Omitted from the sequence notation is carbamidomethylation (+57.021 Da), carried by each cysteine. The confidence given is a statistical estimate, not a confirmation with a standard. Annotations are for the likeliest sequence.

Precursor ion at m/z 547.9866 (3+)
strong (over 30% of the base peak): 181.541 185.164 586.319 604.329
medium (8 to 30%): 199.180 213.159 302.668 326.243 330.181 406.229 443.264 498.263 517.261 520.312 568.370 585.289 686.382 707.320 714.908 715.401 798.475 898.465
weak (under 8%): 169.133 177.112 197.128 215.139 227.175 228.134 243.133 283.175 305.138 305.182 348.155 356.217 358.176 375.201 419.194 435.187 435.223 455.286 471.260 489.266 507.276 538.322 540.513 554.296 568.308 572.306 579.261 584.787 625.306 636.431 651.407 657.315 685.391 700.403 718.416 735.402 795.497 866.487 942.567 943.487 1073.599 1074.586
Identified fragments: none made
Candidate sequences: no confident match

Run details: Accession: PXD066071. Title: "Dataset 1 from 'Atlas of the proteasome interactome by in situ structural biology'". The sample originates from Homo sapiens. The proteins underwent trypsin digestion. Data were collected on Orbitrap Eclipse.